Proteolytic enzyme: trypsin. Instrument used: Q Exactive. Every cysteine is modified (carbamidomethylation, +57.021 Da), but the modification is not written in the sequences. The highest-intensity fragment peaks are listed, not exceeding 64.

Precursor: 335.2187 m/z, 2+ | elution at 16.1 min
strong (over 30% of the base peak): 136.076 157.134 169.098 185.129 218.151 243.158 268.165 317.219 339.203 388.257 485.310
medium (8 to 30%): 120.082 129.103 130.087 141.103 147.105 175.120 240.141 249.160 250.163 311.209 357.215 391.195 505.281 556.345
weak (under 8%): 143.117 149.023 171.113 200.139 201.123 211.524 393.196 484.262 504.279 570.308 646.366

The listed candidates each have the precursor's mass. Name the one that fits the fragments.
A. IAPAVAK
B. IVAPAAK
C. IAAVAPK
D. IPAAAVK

IAPAVAK, candidate A.

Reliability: confident
Peak identities: 129.103 (y1-H2O), 130.087 (y1-NH3), 141.103 (int(AP-CO)), 143.117 (int(AV-CO)), 157.134 (a2), 169.098 (int(AP)), 171.113 (int(AV)), 185.129 (b2), 200.139 (y2-H2O), 201.123 (y2-NH3), 218.151 (y2), 243.158 (y5++), 268.165 (int(PAV)), 317.219 (y3), 339.203 (int(APAV)), 388.257 (y4), 485.310 (y5), 556.345 (y6)